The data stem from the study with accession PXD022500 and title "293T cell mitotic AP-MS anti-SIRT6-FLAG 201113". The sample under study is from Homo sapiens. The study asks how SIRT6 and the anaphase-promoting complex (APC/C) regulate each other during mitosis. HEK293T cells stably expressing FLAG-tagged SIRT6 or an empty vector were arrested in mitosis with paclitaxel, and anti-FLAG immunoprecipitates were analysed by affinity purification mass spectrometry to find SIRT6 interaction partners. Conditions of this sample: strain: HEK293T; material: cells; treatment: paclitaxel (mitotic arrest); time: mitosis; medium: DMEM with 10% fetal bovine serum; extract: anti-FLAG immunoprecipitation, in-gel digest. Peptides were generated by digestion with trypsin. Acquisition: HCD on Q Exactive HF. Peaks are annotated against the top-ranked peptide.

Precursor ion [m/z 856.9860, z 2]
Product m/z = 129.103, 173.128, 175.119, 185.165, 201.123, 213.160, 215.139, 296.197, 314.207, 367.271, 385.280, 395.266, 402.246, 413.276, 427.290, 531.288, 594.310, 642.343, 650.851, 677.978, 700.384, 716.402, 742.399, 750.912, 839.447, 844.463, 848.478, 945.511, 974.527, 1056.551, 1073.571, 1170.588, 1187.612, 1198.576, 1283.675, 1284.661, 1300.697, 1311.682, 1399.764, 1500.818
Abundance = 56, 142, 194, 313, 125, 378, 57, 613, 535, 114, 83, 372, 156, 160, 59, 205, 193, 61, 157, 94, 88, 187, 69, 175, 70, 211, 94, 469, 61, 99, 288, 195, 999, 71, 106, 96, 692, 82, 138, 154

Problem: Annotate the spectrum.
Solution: {"TV-CO internal": 173.128, "y1+": 175.119, "a2+": 185.165, "TV internal": 201.123, "b2+": 213.160, "LT internal": 215.139, "b3-H2O+": 296.197, "b3+": 314.207, "a4+": 385.280, "b4-H2O+": 395.266, "y3+": 402.246, "b4+": 413.276, "LTVI internal": 427.290, "y4+": 531.288, "y9++": 594.310, "y10-NH3++": 642.343, "y10++": 650.851, "y11++": 700.384, "y5+": 716.402, "y12-NH3++": 742.399, "y12++": 750.912, "y6+": 844.463, "p-NH3++": 848.478, "y7+": 945.511, "y8-NH3+": 1056.551, "y8+": 1073.571, "y9-NH3+": 1170.588, "y9+": 1187.612, "y10-NH3+": 1283.675, "y10+": 1300.697, "y11+": 1399.764, "y12+": 1500.818}

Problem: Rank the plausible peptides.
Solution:
1. VLTVINQTQK[Carbamidomethyl]ENLR [0.90]

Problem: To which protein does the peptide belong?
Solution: Large ribosomal subunit protein uL29 (RPL35, P42766), residues 57 to 70.

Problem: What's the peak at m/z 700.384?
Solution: mz=700.384; ion=y11++; description=the last 11 residues (VINQTQKENLR), charge 2+

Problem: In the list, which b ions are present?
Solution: b2, b3 and b4.